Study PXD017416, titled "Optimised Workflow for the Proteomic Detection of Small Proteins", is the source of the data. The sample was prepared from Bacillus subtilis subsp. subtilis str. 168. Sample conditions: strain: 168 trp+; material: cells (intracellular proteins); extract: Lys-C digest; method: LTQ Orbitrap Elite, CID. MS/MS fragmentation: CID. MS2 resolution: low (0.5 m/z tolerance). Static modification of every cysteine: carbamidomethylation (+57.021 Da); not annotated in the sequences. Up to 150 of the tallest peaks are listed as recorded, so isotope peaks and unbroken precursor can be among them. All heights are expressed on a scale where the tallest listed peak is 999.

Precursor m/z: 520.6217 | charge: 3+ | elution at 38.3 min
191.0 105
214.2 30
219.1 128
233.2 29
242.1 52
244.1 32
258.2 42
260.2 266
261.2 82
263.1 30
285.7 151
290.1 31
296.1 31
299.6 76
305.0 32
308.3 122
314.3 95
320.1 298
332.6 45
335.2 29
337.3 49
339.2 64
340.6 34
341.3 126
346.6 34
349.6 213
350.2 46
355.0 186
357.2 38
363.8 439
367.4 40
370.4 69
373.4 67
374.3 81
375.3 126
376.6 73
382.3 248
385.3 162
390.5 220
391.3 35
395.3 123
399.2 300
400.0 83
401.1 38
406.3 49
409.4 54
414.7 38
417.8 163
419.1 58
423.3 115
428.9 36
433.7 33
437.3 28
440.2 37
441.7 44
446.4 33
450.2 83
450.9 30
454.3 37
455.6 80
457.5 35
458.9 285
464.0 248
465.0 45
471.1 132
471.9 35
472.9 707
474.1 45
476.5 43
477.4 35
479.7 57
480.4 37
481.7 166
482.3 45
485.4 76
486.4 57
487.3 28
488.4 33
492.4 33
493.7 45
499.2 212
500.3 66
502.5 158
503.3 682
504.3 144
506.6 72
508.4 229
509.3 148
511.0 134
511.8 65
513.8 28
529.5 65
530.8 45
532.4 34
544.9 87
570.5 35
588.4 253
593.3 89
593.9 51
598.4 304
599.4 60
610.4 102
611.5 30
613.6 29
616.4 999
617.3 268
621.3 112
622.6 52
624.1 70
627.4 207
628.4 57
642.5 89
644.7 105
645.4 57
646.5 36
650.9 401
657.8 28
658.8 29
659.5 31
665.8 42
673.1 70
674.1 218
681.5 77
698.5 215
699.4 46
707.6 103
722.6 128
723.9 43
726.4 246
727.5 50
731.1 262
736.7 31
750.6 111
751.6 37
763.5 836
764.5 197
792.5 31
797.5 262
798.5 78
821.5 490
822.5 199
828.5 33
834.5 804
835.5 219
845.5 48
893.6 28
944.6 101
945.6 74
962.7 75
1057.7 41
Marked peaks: 260.2 -> y2 +LK, 375.3 -> y3 +D, 503.3 -> y4 +Q, 616.4 -> y5 +L, 763.5 -> y6 +F, 382.3 -> y6^2+, 834.5 -> y7 +A, 417.8 -> y7^2+, 674.1 -> y11^2+, 731.1 -> y12^2+ +N, 214.2 -> b2 +VN, 598.4 -> b5 +REV, 726.4 -> b6 +Q, 363.8 -> b6^2+, 797.5 -> b7 +A, 399.2 -> b7^2+, 472.9 -> b8^2+ +F, 593.3 -> b10^2+ +LQ, 650.9 -> b11^2+ +D, 707.6 -> b12^2+ +L, 357.2 -> y3-H2O, 504.3 -> y4 isotope, 617.3 -> y5 isotope, 727.5 -> b6 isotope, 764.5 -> y6 isotope, 798.5 -> b7 isotope, 835.5 -> y7 isotope
Sequence: VNREVQAFLQDLK (almost certain, 99%)
Formula: C69H114N20O21
Theoretical neutral mass: 1558.8467 Da
Precursor mass error: -2.2 ppm
Bonds covered: 10 of 12
Protein: Fructosamine deglycase FrlB (frlB, O32157)
Protein's organism: Bacillus subtilis
Observed mass: 1558.843 Da
Stretches of unproven order: R3-V5